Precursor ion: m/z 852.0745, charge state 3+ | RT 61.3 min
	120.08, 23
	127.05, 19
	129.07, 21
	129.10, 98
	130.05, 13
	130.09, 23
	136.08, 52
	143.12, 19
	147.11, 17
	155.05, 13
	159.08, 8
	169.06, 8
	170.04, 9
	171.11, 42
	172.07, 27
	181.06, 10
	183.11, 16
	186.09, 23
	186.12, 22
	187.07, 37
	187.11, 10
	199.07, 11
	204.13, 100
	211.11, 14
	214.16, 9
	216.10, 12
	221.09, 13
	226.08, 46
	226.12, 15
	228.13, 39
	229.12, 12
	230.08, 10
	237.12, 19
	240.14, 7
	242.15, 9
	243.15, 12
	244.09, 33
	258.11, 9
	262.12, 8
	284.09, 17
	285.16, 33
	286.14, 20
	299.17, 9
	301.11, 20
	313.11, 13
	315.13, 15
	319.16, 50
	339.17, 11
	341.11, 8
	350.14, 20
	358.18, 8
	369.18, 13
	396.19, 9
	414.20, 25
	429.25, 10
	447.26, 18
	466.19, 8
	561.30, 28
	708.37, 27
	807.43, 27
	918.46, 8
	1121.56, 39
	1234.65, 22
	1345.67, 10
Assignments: 147.11 (y1 +K), 204.13 (y2 +G), 319.16 (y3 +D), 447.26 (y4 +K), 561.30 (y5 +N), 708.37 (y6 +F), 807.43 (y7 +V), 1121.56 (y10 +GQE), 1234.65 (y11 +L), 171.11 (b2 +LG), 285.16 (b3 +N), 414.20 (b4 +E), 129.10 (y1-H2O), 130.09 (y1-NH3), 186.12 (y2-H2O), 187.11 (y2-NH3), 429.25 (y4-H2O), 1345.67 (y12-NH3), 396.19 (b4-H2O), 143.12 (a2), 159.08 (int GE-CO), 169.06 (int GE-H2O), 172.07 (int GN), 186.09 (int GQ), 187.07 (int GE), 211.11 (int EV-H2O), 214.16 (int QL-CO), 216.10 (int NE-CO), 221.09 (int YG), 226.08 (int NE-H2O), 228.13 (int VQ), 229.12 (int EV), 230.08 (int ND), 242.15 (int QL), 243.15 (int NK), 244.09 (int NE), 258.11 (int QE), 262.12 (int FN), 286.14 (int GEV), 299.17 (int QLG), 301.11 (int GNE), 315.13 (int GQE), 350.14 (int YGE), 120.08 (imm F), 136.08 (imm Y)
Possible sequences: {"LGNENDTYGEVQLGQEVFNKDGK": "99%"}
Monoisotopic mass: 2553.1983 Da | Mass error: +1.3 ppm | Explained intensity: 82% | Backbone bonds with an ion: 12 of 22 | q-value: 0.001 | Observed mass: 2553.202 Da

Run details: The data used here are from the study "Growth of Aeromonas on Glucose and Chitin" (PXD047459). The study's record names Aeromonas bestiarum and Aeromonas rivuli. The proteins had been digested by trypsin. For these measurements the instrument was Q Exactive HF and fragmentation was done by HCD.